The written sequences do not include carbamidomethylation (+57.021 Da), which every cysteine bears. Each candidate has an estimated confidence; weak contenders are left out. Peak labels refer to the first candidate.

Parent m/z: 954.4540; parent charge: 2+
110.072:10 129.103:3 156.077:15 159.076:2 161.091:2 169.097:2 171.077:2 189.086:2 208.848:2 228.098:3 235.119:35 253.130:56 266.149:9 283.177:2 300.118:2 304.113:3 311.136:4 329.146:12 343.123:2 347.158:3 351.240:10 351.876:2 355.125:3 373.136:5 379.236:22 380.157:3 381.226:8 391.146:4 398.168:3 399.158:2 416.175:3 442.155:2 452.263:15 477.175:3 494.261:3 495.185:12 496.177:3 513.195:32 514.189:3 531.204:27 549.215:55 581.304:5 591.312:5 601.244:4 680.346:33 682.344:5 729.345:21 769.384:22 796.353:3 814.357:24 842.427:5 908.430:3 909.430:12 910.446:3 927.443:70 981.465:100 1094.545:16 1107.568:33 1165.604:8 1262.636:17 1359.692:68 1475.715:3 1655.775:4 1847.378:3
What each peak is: 981.47 -> y9 | 927.44 -> b10 | 1359.69 -> y13 | 253.13 -> y2 | 549.22 -> b6 | 235.12 -> y2-H2O | 680.35 -> y13^2 | 531.20 -> b6-H2O | 814.36 -> b9 | 379.24 -> int PPAL | 769.38 -> y7 | 729.35 -> y14-NH3^2 | 1262.64 -> y12 | 1094.55 -> y10 | 156.08 -> y1 | 452.26 -> y4 | 329.15 -> b4-H2O | 909.43 -> b10-H2O | 110.07 -> imm H | 266.15 -> int PPA | 381.23 -> y3 | 591.31 -> int PPALPD | 581.30 -> y5 | 391.15 -> int STSD | 601.24 -> int PDSTEA | 1655.78 -> b17 | 347.16 -> b4 | 304.11 -> int TSD | 228.10 -> b3-H2O | 416.18 -> b5-H2O | 494.26 -> int PALPD | 796.35 -> b9-H2O | 171.08 -> int ST-H2O | 189.09 -> int ST | 161.09 -> int ST-CO | 300.12 -> int SDP | 169.10 -> int PA | 159.08 -> b2
Possible identities: {"ASSTSDPPALPDSTEAKPH": "99%"}
Mods: none
Molecular formula: C80H126N22O32
Intensity explained: 81%
Organism: Homo sapiens
Measured neutral mass: 1906.893 Da

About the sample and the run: Sampled organism(s): Homo sapiens. MS2 fragmentation method: HCD.